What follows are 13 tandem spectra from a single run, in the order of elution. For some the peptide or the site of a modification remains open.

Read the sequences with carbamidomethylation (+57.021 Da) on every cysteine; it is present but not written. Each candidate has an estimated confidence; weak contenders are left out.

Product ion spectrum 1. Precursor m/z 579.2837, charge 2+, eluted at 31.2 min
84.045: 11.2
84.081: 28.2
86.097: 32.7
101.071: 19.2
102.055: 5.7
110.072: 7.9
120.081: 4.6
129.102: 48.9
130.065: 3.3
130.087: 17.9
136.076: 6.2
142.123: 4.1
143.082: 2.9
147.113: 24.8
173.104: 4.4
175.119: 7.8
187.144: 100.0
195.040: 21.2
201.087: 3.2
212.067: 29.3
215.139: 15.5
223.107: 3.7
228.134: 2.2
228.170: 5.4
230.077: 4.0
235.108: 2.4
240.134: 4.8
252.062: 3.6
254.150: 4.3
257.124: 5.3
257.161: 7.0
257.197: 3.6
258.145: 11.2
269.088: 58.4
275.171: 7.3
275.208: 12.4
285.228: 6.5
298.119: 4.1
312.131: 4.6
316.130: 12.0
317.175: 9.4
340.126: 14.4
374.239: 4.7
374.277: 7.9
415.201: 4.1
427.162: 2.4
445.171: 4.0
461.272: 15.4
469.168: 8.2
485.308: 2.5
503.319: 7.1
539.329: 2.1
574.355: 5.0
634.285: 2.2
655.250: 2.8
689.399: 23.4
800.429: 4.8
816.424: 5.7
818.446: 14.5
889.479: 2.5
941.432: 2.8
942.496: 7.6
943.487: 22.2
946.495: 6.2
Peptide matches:
1) N[Ammonia-loss]NGAEWEVKK	0.35
2) NN[Ammonia-loss]GAEWEVKK	0.35
The peaks do not settle the modification site.
Interpreted peaks (top candidate):
ion	m/z
b3	269.088
y1-18	129.102
b2	212.067
immonium K-17	84.081
y1	147.113
y5	689.399
b2-17	195.040
y1-17	130.087
y6	818.446
b4	340.126
y2	275.208
immonium E-18	84.045
b5	469.168
y3	374.277
y4	503.319
y8	946.495
immonium E	102.055
y6-18	800.429
a4	312.131
int(WEV)	415.201
int(EWE)	445.171
b3-17	252.062
y2-18	257.197
b6	655.250
y4-18	485.308
y7	889.479
int(EWE-18)	427.162

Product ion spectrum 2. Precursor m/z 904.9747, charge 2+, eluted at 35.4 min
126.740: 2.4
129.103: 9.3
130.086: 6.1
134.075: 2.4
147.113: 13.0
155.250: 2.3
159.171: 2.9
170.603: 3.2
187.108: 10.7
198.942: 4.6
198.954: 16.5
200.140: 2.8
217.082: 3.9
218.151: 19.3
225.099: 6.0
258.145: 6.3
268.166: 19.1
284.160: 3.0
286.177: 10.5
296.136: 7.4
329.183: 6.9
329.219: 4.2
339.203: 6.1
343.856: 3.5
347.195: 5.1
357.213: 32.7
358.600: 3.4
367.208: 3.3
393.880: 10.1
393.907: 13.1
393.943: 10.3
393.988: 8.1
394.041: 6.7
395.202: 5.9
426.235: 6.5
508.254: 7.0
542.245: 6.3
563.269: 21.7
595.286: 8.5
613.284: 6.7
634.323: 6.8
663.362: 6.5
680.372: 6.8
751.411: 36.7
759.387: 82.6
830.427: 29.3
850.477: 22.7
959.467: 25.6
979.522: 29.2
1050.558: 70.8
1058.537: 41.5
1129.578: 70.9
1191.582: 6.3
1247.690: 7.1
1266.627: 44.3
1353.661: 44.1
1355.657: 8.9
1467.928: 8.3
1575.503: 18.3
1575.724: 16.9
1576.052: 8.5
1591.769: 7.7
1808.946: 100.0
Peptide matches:
1) VSVAVSHAVEAPVSEEAK	0.99
Error: +1.8 ppm; Bonds covered: 14 of 17
Interpreted peaks:
ion	m/z
prec	1808.946
y7	759.387
y11	1129.578
b11	1050.558
y12	1266.627
y13	1353.661
y10	1058.537
b8	751.411
b4	357.213
y8	830.427
b10	979.522
y9	959.467
b9	850.477
y5	563.269
y2	218.151
b3-18	268.166
y1	147.113
b2	187.108
b3	286.177
y1-18	129.103
int(SHA)	296.136
y3-18	329.183
b7	680.372
int(PVSEEA)	613.284
int(SVA)	258.145
int(PVSEE)	542.245
y1-17	130.086
b4-18	339.203
int(SH)	225.099
int(AVSH)	395.202
y3	347.195
a4	329.219
int(SE)	217.082
int(PVS)	284.160
y2-18	200.140

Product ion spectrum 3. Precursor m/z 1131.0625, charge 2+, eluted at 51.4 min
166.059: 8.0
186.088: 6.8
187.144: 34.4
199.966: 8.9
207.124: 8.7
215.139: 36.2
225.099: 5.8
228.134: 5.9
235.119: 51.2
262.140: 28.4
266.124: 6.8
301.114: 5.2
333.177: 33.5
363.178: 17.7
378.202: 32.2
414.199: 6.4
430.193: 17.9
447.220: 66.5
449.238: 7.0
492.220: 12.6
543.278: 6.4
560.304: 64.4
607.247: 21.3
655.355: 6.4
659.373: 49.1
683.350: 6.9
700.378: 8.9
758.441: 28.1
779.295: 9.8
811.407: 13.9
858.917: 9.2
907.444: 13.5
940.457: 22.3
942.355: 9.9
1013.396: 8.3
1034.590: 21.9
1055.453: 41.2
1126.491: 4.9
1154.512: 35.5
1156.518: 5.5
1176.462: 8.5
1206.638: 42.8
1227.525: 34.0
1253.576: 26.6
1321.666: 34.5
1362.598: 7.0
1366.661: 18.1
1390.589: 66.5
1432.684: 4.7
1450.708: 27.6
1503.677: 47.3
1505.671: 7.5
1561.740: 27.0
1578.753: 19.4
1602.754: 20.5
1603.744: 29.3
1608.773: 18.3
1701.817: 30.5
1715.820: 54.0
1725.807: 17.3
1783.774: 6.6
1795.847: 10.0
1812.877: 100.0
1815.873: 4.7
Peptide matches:
1) TIYAPHQEN[Deamidated]GDYIVVINADK	0.99
Error: +4.1 ppm; Bonds covered: 16 of 19
Interpreted peaks:
ion	m/z
y16	1812.877
b12	1390.589
y4	447.220
y5	560.304
y15	1715.820
int(PH)	235.119
y6	659.373
b13	1503.677
y11	1206.638
b2	215.139
y12	1321.666
a2	187.144
b11	1227.525
y3	333.177
b3	378.202
b15	1701.817
b14 isotope	1603.744
y2	262.140
y7	758.441
y13	1450.708
y14-17	1561.740
b8	940.457
y9	1034.590
int(PHQEN[Deamidated])	607.247
b14	1602.754
y14	1578.753
y4-17	430.193
int(PHQ)	363.178
b7	811.407
int(PHQE)	492.220
y16-17	1795.847
int(PH-28)	207.124
b4	449.238
a12	1362.598
b6	683.350
int(NA)	186.088
int(HQ)	266.124
int(INAD)	414.199
a6	655.355
y5-17	543.278
int(IN)	228.134
int(NAD)	301.114
y13-18	1432.684

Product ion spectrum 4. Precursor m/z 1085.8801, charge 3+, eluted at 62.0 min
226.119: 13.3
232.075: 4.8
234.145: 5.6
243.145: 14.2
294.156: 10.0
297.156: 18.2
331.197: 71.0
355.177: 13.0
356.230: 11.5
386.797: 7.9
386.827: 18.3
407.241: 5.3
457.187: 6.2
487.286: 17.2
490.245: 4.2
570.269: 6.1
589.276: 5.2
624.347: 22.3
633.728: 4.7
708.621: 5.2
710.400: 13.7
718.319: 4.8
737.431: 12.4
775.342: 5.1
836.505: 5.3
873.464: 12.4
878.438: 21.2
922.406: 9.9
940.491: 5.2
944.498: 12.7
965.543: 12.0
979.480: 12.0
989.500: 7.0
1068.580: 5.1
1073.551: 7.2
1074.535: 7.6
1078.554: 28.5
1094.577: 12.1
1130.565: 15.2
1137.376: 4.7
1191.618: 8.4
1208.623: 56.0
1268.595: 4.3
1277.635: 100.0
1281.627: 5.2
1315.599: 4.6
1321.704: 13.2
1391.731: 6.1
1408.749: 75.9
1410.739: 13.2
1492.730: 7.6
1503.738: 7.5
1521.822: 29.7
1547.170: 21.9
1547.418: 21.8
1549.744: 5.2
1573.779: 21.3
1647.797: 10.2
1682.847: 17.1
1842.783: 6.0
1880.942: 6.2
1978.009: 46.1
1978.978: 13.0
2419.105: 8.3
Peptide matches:
1) IGGKPAWYAEGFPGAACISINEEVIHGVPSK with an M+1 precursor	0.99
Bonds covered: 21 of 30
Interpreted peaks:
ion	m/z
b12	1277.635
y13	1408.749
y3	331.197
y11	1208.623
y19	1978.009
y14	1521.822
y6	624.347
b16	1573.779
int(PGAA)	297.156
y5	487.286
b11	1130.565
int(GGK)	243.145
b7	710.400
int(PGA)	226.119
y12	1321.704
int(PAW)	355.177
b9	944.498
y7	737.431
b8	873.464
y10	1094.577
y9	965.543
b4	356.230
int(HGV)	294.156
y11-17	1191.618
b23	2419.105
b10	1073.551
y19^2	989.500
y18	1880.942
int(PGAAC)	457.187
y13-17	1391.731
int(PGAACI)	570.269
y2	234.145
y8	836.505
int(VIHG)	407.241
int(PAWYA)	589.276
int(PAWYAE)	718.319
int(AC)	232.075

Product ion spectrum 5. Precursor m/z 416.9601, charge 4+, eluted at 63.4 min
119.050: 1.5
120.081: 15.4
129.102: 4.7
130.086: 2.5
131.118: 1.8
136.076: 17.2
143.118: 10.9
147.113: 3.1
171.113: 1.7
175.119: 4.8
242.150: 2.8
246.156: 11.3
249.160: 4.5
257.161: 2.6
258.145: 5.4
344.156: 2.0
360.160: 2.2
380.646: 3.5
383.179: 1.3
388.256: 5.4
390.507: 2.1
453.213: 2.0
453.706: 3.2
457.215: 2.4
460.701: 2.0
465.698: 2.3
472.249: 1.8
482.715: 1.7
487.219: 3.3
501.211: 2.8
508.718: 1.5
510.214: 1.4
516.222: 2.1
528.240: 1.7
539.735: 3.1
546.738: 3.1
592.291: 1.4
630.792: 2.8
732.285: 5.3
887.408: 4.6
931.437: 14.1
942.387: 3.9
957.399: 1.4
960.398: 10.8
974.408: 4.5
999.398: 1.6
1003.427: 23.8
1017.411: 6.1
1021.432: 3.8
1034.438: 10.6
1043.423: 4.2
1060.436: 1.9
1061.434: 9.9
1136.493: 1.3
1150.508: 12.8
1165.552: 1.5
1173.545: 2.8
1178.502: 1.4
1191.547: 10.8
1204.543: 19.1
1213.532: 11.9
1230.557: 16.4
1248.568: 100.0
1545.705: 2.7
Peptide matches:
1) LYSTQEISAFVLQK with a calcium ion in place of two protons (+37.947 Da) (unlocalised)	0.40
Interpreted peaks:
ion	m/z
immonium Y	136.076
immonium F	120.081
a10	1150.508
b8	960.398
y2-17	258.145
y3	388.256
y1-18	129.102
a2	249.160
b8-18	942.387
y1	147.113
y2-18	257.161
y1-17	130.086
y10-17^2	592.291
b10	1178.502

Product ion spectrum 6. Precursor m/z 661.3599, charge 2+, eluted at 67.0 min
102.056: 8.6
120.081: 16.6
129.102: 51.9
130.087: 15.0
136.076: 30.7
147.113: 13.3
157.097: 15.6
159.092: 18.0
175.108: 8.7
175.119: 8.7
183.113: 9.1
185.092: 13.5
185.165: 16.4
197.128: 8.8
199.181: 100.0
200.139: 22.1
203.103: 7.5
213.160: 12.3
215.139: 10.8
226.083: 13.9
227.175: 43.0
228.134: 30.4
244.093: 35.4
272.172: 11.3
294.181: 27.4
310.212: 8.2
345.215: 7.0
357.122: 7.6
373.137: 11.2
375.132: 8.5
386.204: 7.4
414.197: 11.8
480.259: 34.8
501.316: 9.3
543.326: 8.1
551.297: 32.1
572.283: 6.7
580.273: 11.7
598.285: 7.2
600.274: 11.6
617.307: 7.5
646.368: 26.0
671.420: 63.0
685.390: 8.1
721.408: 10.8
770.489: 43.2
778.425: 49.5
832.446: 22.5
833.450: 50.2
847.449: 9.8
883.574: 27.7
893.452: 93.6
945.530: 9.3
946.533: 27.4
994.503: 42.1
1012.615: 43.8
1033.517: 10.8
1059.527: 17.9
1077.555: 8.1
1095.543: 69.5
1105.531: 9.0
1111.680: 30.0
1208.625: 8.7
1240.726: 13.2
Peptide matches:
1) ILTTN[Deamidated]GGLAWFK	0.99
Error: -1.9 ppm; Bonds covered: 10 of 11
Interpreted peaks:
ion	m/z
a2	199.181
y8	893.452
y10	1095.543
y1-18	129.102
y7	778.425
b2	227.175
y9	994.503
y3	480.259
y4	551.297
int(GGL)	228.134
y2	294.181
immonium W	159.092
immonium F	120.081
y1-17	130.087
int(TT-18)	185.092
y1	147.113
int(LT)	215.139
y6	721.408
int(LT-18)	197.128
y11	1208.625
int(TT-28)	175.108
b3-18	310.212
int(TT)	203.103

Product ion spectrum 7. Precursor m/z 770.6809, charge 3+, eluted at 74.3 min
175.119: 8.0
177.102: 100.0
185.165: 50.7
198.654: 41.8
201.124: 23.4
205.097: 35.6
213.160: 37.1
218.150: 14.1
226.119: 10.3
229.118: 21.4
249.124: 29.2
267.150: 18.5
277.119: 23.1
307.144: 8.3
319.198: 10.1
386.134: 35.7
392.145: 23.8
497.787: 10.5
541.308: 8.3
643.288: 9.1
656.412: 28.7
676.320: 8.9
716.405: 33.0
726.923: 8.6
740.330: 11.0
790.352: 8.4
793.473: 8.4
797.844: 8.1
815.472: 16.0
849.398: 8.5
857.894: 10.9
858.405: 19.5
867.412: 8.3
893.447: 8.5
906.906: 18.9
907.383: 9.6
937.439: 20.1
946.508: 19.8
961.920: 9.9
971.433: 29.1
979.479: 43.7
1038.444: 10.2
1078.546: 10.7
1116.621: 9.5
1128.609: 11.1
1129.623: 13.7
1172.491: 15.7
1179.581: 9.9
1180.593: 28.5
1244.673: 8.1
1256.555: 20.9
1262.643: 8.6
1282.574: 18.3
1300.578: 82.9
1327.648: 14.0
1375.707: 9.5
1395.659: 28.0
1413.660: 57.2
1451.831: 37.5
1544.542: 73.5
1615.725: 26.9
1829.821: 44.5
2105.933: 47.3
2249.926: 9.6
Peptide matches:
1) GFFEDVSDLPGLQENFSATAK with a calcium ion in place of two protons (+37.947 Da) (unlocalised)	0.40
Interpreted peaks:
ion	m/z
a2	177.102
y19	2105.933
y17	1829.821
b2	205.097
y18-17^2	971.433
y15	1615.725
int(FED)	392.145
y2-17	201.124
y17-17^2	906.906
y2	218.150
y16^2	857.894
y3	319.198
y13	1375.707
y12	1262.643
y8-18	849.398
y8	867.412

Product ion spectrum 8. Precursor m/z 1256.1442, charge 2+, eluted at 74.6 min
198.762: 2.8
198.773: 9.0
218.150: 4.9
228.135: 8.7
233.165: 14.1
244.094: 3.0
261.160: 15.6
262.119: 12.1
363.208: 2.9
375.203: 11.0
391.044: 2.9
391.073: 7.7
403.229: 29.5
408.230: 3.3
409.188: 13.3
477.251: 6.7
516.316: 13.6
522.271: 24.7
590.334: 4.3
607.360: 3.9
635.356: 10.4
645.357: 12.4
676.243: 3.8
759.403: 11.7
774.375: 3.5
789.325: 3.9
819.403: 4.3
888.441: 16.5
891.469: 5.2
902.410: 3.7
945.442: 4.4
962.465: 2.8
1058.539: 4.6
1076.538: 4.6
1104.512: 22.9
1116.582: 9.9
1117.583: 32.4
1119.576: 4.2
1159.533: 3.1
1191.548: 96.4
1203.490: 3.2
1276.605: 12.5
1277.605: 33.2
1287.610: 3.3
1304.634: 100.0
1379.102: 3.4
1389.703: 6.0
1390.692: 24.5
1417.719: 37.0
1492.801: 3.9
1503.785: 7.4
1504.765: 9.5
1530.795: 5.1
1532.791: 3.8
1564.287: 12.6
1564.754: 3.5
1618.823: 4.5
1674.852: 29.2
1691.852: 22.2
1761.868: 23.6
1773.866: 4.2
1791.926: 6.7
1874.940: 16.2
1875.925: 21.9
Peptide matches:
1) IFFNLNSGSLIISSEENELGQAK with an M+1 precursor	0.99
Bonds covered: 16 of 22
Interpreted peaks:
ion	m/z
y12	1304.634
y11	1191.548
y13	1417.719
y4	403.229
y16	1674.852
b4	522.271
y10	1104.512
y18	1875.925
y8	888.441
b2	261.160
a2	233.165
y5	516.316
int(FFN)	409.188
y6	645.357
int(FN)	262.119
y7	759.403
int(FNL)	375.203
b5	635.356
int(NL)	228.135
y14	1530.795
y2	218.150
b10-17	1076.538
b7-17	819.403
a5	607.360
b3	408.230
y12-17	1287.610
int(EN)	244.094
b9-18	962.465

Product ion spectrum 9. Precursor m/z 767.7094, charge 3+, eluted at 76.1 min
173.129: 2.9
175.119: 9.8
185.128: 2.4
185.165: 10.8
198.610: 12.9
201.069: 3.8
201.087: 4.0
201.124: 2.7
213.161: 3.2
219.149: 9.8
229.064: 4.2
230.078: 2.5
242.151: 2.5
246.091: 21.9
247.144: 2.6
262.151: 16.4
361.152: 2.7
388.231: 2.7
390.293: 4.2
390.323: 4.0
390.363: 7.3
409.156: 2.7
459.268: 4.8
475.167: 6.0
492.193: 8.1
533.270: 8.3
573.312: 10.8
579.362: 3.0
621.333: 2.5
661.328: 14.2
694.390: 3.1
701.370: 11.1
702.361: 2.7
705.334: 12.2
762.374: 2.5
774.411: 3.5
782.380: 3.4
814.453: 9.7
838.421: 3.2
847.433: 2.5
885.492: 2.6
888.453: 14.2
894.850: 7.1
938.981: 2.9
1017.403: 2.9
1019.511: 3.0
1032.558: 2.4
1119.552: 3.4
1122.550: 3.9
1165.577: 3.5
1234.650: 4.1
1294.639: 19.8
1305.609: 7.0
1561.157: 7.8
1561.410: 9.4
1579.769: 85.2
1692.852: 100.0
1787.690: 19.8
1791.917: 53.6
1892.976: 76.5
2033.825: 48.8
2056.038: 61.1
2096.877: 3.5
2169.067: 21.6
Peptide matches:
1) MNYTVIGLDIAAENLQAAESR plus a sodium ion in place of a proton (+21.982 Da), site not determined	0.90
Interpreted peaks:
ion	m/z
y16	1692.852
y15	1579.769
y18	1892.976
y19	2056.038
y17	1791.917
b2	246.091
y12	1294.639
y2	262.151
y6	661.328
y8	888.453
y13^2	705.334
int(VI-28)	185.165
y1	175.119
y5	533.270
b4-18	492.193
b2-17	229.064
int(AE)	201.087
y7	774.411
y16-17^2	838.421
int(VI)	213.161
y19-18^2	1019.511
int(TV-28)	173.129
int(TV)	201.124
b3	409.156
int(LQ)	242.151
int(IA)	185.128

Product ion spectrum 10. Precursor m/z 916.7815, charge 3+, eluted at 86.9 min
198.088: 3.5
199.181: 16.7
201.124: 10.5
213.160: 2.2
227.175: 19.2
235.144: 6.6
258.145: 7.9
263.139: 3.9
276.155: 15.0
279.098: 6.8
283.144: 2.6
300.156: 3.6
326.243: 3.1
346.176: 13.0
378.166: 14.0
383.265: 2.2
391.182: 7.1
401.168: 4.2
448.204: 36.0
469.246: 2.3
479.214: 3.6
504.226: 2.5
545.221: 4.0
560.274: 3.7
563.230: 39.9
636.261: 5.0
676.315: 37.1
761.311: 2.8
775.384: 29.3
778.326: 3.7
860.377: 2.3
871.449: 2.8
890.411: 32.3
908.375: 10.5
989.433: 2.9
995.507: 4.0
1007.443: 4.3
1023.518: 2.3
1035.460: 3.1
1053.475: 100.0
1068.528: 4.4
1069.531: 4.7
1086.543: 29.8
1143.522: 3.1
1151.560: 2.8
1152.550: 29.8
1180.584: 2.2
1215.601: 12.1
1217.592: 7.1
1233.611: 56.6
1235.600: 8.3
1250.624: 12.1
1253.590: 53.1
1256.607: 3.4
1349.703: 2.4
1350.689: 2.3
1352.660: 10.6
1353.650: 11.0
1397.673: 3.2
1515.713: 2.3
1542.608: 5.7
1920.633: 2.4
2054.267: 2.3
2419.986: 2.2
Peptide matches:
1) LLVGSQN[Deamidated]GTTNFYVTVYDVLDGDEK	0.85
Error: +1.8 ppm; Bonds covered: 17 of 24
Interpreted peaks:
ion	m/z
y9	1053.475
b12	1233.611
y11	1253.590
y5	563.230
y6	676.315
y4	448.204
y8	890.411
b11	1086.543
y10	1152.550
y7	775.384
b2	227.175
a2	199.181
y2	276.155
int(VYD)	378.166
b12-18	1215.601
y12	1352.660
int(VT)	201.124
y2-18	258.145
y3	391.182
int(YD)	279.098
int(YV-28)	235.144
b11-18 isotope	1069.531
b11-18	1068.528
int(LDGD)	401.168
y5-18	545.221
int(YV)	263.139
int(TVYD)	479.214
b3	326.243
y9-18	1035.460
b9	871.449
y13	1515.713
b4	383.265
int(LV)	213.160

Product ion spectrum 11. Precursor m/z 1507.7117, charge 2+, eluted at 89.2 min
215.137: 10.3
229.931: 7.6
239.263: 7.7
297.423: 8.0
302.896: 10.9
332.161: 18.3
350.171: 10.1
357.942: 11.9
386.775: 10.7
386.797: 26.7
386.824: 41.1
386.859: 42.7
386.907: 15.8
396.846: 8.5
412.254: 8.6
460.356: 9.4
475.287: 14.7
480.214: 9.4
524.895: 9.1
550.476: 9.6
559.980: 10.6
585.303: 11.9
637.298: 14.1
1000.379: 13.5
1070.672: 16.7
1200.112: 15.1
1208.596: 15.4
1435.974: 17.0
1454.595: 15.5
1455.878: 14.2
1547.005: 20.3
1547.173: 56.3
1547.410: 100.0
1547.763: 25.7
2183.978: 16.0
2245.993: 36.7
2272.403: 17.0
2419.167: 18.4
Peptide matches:
1) TTFLTGFPGETDFDFEQTEDFLTNLK with an M+1 precursor	0.60
Interpreted peaks:
ion	m/z
y19	2245.993
b3-18	332.161
y10	1208.596
y4	475.287
b3	350.171

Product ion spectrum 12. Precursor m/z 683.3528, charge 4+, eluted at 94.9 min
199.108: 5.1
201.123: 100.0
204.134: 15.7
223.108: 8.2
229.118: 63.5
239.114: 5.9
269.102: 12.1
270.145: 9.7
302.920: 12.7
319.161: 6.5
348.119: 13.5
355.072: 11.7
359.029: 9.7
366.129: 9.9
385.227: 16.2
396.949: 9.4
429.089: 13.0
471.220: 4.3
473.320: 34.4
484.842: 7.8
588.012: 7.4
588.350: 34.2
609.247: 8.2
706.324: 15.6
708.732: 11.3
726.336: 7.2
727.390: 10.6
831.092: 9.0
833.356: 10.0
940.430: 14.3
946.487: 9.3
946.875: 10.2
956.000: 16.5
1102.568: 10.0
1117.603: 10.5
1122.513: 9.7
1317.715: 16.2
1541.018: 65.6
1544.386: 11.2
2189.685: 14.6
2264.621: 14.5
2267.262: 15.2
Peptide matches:
1) DLLDSYIEEVVHTVSEAEIN[Deamidated]GIKR	0.90
Error: +2.2 ppm; Bonds covered: 6 of 23
Interpreted peaks:
ion	m/z
a2	201.123
b2	229.118
y4	473.320
y5	588.350
y17^2	956.000
y12	1317.715
int(DSY-18)	348.119
y10	1117.603
int(DSY)	366.129

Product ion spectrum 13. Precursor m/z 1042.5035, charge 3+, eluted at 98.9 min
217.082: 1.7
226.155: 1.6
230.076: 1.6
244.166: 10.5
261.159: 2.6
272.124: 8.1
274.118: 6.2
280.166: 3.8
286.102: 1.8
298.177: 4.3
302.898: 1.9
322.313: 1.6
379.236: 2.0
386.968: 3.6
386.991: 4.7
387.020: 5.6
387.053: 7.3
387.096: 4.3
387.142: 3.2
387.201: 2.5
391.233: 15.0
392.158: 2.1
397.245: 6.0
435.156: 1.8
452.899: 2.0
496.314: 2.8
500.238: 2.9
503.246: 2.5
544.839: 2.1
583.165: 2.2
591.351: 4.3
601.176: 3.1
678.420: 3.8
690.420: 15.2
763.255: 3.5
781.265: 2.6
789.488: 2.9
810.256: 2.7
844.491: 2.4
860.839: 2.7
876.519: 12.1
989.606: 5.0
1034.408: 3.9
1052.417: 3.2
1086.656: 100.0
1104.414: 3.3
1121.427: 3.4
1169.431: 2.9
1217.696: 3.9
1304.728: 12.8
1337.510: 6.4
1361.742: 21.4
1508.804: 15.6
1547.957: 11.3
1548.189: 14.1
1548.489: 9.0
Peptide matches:
1) DNGDDTYSLASSEM[Oxidation]IFGSMPLSVVSIFPK with an M+2 precursor	0.90
Bonds covered: 14 of 28
Interpreted peaks:
ion	m/z
y10	1086.656
y13	1361.742
y6	690.420
y3	391.233
y12	1304.728
y8	876.519
y2	244.166
b13-18	1337.510
int(PLSV)	397.245
y9	989.606
int(PLS)	298.177
y5	591.351
b10-18	1034.408
y11	1217.696
int(PLS-18)	280.166
b7-18	763.255
b10	1052.417
b6-17	601.176
y7	789.488
int(PLSVV)	496.314
b7	781.265
int(IF)	261.159
int(DT)	217.082
y2-18	226.155
b2	230.076

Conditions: The sample: organism: Treponema phagedenis; material: cell pellet. Proteins were subjected to digestion with trypsin. Mass spectrometer: Q Exactive.